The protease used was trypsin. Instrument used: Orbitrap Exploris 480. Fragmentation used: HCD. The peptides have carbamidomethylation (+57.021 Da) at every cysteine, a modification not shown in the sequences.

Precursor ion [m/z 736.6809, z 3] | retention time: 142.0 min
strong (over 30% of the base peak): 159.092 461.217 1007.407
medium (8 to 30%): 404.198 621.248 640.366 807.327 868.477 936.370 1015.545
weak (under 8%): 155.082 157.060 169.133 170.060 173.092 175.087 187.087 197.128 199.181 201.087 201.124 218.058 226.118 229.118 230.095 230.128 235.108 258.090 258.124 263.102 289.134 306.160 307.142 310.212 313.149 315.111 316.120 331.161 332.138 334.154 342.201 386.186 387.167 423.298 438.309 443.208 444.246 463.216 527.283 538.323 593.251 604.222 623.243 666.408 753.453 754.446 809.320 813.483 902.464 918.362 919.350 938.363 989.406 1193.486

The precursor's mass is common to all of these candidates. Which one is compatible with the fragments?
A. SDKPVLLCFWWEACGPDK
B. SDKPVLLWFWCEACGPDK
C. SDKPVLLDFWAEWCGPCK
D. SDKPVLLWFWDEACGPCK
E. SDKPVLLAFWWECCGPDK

C, namely SDKPVLLDFWAEWCGPCK. The counts of b and y ions that match are 4 for A, 5 for B, 14 for C, 9 for D and 4 for E.

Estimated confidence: confident, 99%
Marked peaks: 307.14 -> y2, 404.20 -> y3, 461.22 -> y4, 621.25 -> y5, 807.33 -> y6, 936.37 -> y7, 1007.41 -> y8, 1193.49 -> y9, 331.16 -> b3, 527.28 -> b5, 640.37 -> b6, 753.45 -> b7, 868.48 -> b8, 1015.55 -> b9, 289.13 -> y2-H2O, 386.19 -> y3-H2O, 387.17 -> y3-NH3, 443.21 -> y4-H2O, 604.22 -> y5-NH3, 918.36 -> y7-H2O, 919.35 -> y7-NH3, 989.41 -> y8-H2O, 313.15 -> b3-H2O, 155.08 -> internal-GP, 169.13 -> internal-PV-CO, 173.09 -> internal-AE-CO, 197.13 -> internal-PV, 201.09 -> internal-AE, 201.12 -> internal-LD-CO, 218.06 -> internal-CG, 229.12 -> internal-LD, 230.10 -> internal-PC-CO, 230.13 -> internal-WA-CO, 235.11 -> internal-DF-CO, 258.09 -> internal-PC, 258.12 -> internal-WA, 263.10 -> internal-DF, 306.16 -> internal-FW-CO, 310.21 -> internal-PVL, 315.11 -> internal-CGP, 334.15 -> internal-FW, 342.20 -> internal-LLD, 423.30 -> internal-PVLL, 438.31 -> internal-KPVL, 538.32 -> internal-PVLLD, 159.09 -> immonium W